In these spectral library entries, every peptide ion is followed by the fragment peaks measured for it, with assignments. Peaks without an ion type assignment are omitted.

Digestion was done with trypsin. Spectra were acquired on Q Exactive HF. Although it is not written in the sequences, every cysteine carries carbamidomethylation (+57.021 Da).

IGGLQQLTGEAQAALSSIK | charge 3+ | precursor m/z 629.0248
```
130.0866;161 "y(1)-NH3"
143.1182;101 "a(2)"
147.1131;320 "y(1)"
159.0767;254 "internal TG"
171.1130;190 "b(2)"
185.1289;87 "internal AL"
187.0716;392 "internal GE"
187.1449;72 "internal LT-CO"
197.1292;74 "internal LT-H2O"
200.1033;361 "internal AQ"
214.1553;74 "internal LQ-CO"
215.1396;94 "internal LT"
228.1346;310 "b(3)"
240.0975;92 "internal GEA-H2O"
242.1503;163 "internal LQ"
257.1246;118 "internal QQ"
258.1082;118 "internal GEA"
260.1971;142 "y(2)"
271.1408;126 "internal AQA"
288.1194;233 "internal TGE"
299.1721;132 "internal GLQ"
313.2238;218 "a(4)"
325.1872;98 "internal QLT-H2O"
341.2198;113 "b(4)"
343.1962;71 "internal QLT"
347.2292;244 "y(3)"
356.1927;210 "internal GGLQ"
359.1572;94 "internal TGEA"
370.2094;74 "internal LQQ"
400.2366;145 "y(8)-H2O++"
434.2618;512 "y(4)"
452.2530;145 "b(5)-NH3"
469.2768;235 "b(5)"
547.3466;446 "y(5)"
580.3107;182 "b(6)-NH3"
597.3360;386 "b(6)"
618.3829;677 "y(6)"
689.4207;999 "y(7)"
710.4235;205 "b(7)"
793.4608;85 "b(8)-H2O"
800.4547;237 "y(8)-NH3"
817.4784;363 "y(8)"
868.4866;94 "b(9)"
888.5166;262 "y(9)"
997.5374;185 "b(10)"
1074.5765;174 "y(11)"
1175.6318;109 "y(12)"
```
Est. probability: 99%

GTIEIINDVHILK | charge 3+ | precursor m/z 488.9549
```
102.0554;195 "imm(E)"
110.0718;532 "imm(H)"
129.1025;399 "y(1)-H2O"
130.0866;312 "y(1)-NH3"
131.0818;674 "a(2)"
141.0660;218 "b(2)-H2O"
147.1130;484 "y(1)"
159.0769;504 "b(2)"
187.1444;358 "y(3)++"
254.1503;474 "b(3)-H2O"
260.1978;281 "y(2)"
305.2073;112 "y(5)++"
350.2192;151 "internal VHI"
352.1620;144 "internal DVH"
356.2181;100 "internal IEI"
373.2800;201 "y(3)"
383.1922;139 "b(4)-H2O"
419.7448;134 "y(7)++"
465.2473;111 "internal DVHI"
466.2039;367 "internal NDVH"
467.7722;101 "y(8)-NH3++"
476.2857;183 "y(8)++"
510.3414;354 "y(4)"
609.4103;248 "y(5)"
724.4368;291 "y(6)"
838.4790;999 "y(7)"
951.5649;543 "y(8)"
```
Est. probability: 99%